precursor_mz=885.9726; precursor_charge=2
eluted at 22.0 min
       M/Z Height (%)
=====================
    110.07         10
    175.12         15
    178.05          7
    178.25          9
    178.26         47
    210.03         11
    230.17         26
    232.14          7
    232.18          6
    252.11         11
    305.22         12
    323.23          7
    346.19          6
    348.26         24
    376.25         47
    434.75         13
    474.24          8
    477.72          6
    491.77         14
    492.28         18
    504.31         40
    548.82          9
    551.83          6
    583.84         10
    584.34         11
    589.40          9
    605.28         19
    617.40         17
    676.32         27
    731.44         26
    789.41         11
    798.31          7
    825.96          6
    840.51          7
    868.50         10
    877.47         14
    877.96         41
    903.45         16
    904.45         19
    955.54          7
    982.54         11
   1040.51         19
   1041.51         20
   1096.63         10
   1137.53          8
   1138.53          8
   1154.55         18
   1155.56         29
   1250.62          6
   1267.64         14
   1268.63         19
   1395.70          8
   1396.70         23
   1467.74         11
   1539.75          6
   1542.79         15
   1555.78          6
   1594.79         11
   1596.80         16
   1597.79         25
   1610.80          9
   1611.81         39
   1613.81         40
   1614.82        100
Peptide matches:
1. (tmtpro)-AQINHNIAMQNGR (prob. 99%)
Modifications: a TMTpro tag on the N-terminus
Calculated mass: 1769.9280 Da
Precursor mass error: +1.5 ppm
Intensity explained: 44%
Backbone bonds with an ion: 12 of 12
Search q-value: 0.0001
Order not fixed by the main ion series: none
Peak assignments:
110.07  immonium H
175.12  y1
232.14  y2
305.22  intact tag
346.19  y3
348.26  a1
376.25  b1
474.24  y4
491.77  b6^2+
504.31  b2
583.84  b8^2+
584.34  b8^2+ iso1
589.40  a3
605.28  y5
617.40  b3
676.32  y6
731.44  b4
789.41  y7
840.51  a5
868.50  b5
877.47  precursor-NH3^2+
903.45  y8
982.54  b6
1040.51  y9
1041.51  y9 iso1
1137.53  y10-NH3
1154.55  y10
1250.62  y11-NH3
1267.64  y11
1268.63  y11 iso1
1395.70  y12

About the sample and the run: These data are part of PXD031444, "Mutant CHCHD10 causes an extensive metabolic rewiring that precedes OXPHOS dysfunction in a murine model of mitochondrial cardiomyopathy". Species sampled: Mus musculus. Experimental condition: material: heart. Digestion: trypsin. Tandem mass spectra were obtained on Orbitrap Fusion Lumos by means of HCD fragmentation.